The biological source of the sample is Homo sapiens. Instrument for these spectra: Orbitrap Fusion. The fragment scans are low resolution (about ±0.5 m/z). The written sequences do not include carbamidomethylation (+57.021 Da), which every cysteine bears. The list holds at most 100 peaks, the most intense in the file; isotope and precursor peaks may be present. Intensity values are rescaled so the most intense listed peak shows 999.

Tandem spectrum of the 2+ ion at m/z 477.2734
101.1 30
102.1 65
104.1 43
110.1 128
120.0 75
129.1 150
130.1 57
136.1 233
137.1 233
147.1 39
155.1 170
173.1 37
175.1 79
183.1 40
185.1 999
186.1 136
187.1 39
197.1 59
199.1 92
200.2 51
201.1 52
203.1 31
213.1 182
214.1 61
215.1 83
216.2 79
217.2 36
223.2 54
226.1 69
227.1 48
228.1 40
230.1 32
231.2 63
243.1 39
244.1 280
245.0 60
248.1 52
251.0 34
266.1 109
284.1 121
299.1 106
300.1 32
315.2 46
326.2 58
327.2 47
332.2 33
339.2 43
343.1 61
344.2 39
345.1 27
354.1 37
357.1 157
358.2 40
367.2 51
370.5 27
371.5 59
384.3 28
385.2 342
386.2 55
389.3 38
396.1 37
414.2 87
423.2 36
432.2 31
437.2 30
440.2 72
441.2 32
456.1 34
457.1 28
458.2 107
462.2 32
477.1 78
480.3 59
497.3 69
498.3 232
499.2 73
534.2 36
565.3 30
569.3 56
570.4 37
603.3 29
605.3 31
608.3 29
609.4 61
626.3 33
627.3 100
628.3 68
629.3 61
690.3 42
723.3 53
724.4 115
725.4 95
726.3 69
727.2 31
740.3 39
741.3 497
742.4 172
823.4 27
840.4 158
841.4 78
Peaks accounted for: y1 (155.1); y2 (284.1); y3 (385.2); y4 (498.3); y5 (627.3); y6 (741.3); y7 (840.4); b2 (213.1); b4 (456.1); b5 (569.3); y1-18 (137.1); y2-18 (266.1); y3-18 (367.2); y4-18 (480.3); y6-17 (724.4); a2 (185.1); a3 (299.1); y3 isotope (386.2); y4 isotope (499.2); y6 isotope (742.4); y7 isotope (841.4)
Proposed peptides:
- LVNELTEK[Label:13C(6)15N(2)] (confidence 0.99)
Molecular formula: C35[13C]6H72N8[15N]2O15; Calculated mass: 952.5321 Da; Error: +0.2 ppm; Matched intensity: 46%; From protein: Kinectin (KTN1, Q86UP2)